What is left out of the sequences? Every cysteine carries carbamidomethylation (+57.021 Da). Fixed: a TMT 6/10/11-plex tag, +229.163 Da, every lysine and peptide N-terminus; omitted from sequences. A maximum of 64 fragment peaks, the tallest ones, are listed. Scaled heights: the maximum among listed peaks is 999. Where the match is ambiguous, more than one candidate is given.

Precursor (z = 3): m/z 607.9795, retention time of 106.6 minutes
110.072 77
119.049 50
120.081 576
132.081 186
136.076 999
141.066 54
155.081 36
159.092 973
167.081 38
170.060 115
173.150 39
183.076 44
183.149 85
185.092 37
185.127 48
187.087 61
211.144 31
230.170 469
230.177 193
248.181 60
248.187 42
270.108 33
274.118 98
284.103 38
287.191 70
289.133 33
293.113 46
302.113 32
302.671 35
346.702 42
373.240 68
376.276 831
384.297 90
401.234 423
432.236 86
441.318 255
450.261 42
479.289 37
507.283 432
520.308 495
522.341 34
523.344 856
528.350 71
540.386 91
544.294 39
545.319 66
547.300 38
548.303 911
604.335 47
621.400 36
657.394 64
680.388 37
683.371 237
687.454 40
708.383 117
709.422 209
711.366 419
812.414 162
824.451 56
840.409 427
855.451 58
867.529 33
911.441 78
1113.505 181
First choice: GNFYEASDWFK
Probability correct: 0.99
Modified residues: only the fixed ones; Formula: C81[13C]8H122N16[15N]2O23; Precursor error: +1.5 ppm; Backbone bonds with an ion: 10 of 10; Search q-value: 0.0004; From protein: RNA polymerase-associated protein CTR9 homolog (CTR9, Q6PD62); Location: 545-555; Organism: Homo sapiens; Observed mass: 1820.917 Da; Residues the ladder does not order: none
Fragment ions: 120.081 -> immonium F, 136.076 -> immonium Y, 159.092 -> immonium W, 230.170 -> whole tag, 274.118 -> DW-CO internal, 287.191 -> b1, 293.113 -> YE internal, 302.113 -> DW internal, 346.702 -> y3-NH3++, 373.240 -> a2, 376.276 -> y1, 401.234 -> b2, 520.308 -> a3, 523.344 -> y2, 548.303 -> b3, 683.371 -> a4, 709.422 -> y3, 711.366 -> b4, 812.414 -> a5, 824.451 -> y4, 840.409 -> b5, 911.441 -> b6, 1113.505 -> b8

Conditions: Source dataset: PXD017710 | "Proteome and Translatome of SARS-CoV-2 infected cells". The sample was obtained from Homo sapiens. Experimental condition: run type: fraction series; material: cells; fraction: 5. Proteolytic enzyme: trypsin. The instrument in this experiment was Q Exactive HF; ions were fragmented by HCD.